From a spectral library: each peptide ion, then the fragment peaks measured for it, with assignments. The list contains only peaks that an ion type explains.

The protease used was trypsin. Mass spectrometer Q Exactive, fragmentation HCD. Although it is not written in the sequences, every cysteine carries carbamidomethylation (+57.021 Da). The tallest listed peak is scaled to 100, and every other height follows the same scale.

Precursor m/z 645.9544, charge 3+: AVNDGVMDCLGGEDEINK
143.118	91	a2
147.113	90	y1
171.113	52	b2
228.134	13	internal LGG
243.145	9	y2-H2O
244.093	13	internal GGE
244.129	26	y2-NH3
261.156	99	y2
272.124	16	internal DGV
285.156	10	b3
287.099	34	internal NDG
302.098	11	internal GED
331.143	5	internal CLG
359.120	12	internal GGED
374.240	37	y3
386.167	28	internal VNDG
400.183	15	b4
407.105	20	internal MDC
431.141	12	internal GEDE
440.178	17	b5-NH3
457.205	20	b5
485.271	5	y4-H2O
503.283	17	y4
528.279	9	a6
539.244	17	b6-NH3
556.275	26	b6
618.311	32	y5
687.314	5	b7
802.341	10	b8
804.372	17	y7
861.396	100	y8
974.480	12	y9
Probability: 99%

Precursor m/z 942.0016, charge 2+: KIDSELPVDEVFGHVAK
130.086	29	y1-NH3
147.113	46	y1
167.093	33	internal GH-CO
169.134	23	internal PV-CO
171.113	11	internal VA
185.056	14	internal DS-H2O
195.088	30	internal GH
197.129	16	internal PV
199.072	5	internal SE-H2O
201.124	10	y2-NH3
203.066	13	internal DS
209.139	17	internal HV-CO
214.191	43	a2
217.082	16	internal SE
218.150	26	y2
224.176	22	b2-H2O
225.160	11	b2-NH3
229.118	15	internal ID
237.135	31	internal HV
242.186	32	b2
243.134	10	internal EL
245.077	5	internal DE
294.156	28	internal GHV
312.155	27	internal PVD
314.098	48	internal DSE-H2O
317.219	32	y3
329.219	11	a3
330.166	15	internal SEL
332.109	64	internal DSE
339.202	27	b3-H2O
340.187	9	b3-NH3
342.156	32	internal FGH
357.213	64	b3
365.194	9	internal GHVA
426.236	8	b4-H2O
441.198	18	internal PVDE
441.222	15	internal VFGH
444.246	11	b4
445.193	60	internal IDSE
454.277	28	y4
511.299	46	y5
540.263	19	internal PVDEV
545.294	25	a5
555.278	19	b5-H2O
573.287	34	b5
599.317	9	y11++
658.374	79	y6
668.361	20	b6-H2O
669.344	11	b6-NH3
686.372	70	b6
757.437	11	y7
886.479	19	y8
980.488	25	b9-NH3
1001.509	12	y9
1100.575	8	y10
1179.616	12	y11-H2O
1197.627	100	y11
1225.631	8	b11
1310.706	17	y12
1429.729	9	b13
1526.792	9	y14
Probability: 99%

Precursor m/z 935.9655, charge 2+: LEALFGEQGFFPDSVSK
129.102	88	y1-H2O
130.087	33	y1-NH3
147.113	41	y1
215.139	36	a2
234.145	29	y2
243.134	100	b2
282.109	10	internal PDS-H2O
300.119	14	internal PDS
314.171	89	b3
333.213	4	y3
334.140	9	internal FGE
399.188	7	internal PDSV
420.245	14	y4
461.240	4	internal EALF
632.326	45	y6
779.396	15	y7
1297.612	4	y12
Probability: 99%

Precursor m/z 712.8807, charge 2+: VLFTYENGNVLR
102.055	5	imm E
112.087	2	imm R-NH3
120.081	100	imm F
136.076	40	imm Y
158.092	3	y1-NH3
172.072	2	internal NG
175.119	26	y1
185.165	87	a2
213.160	62	b2
221.129	17	internal FT-CO
231.113	6	internal FT-H2O
233.165	6	internal LF-CO
237.123	9	internal TY-CO
244.093	2	internal EN
247.108	3	internal TY-H2O
249.124	13	internal FT
261.160	4	internal LF
265.118	9	internal TY
271.176	2	y2-NH3
288.203	6	y2
293.113	5	internal YE
344.198	3	internal LFT-H2O
360.228	3	b3
362.208	2	internal LFT
387.271	1	y3
501.314	2	y4
558.337	5	y5
672.379	11	y6
801.421	10	y7
964.486	10	y8
1065.532	7	y9
1212.607	7	y10
Probability: 99%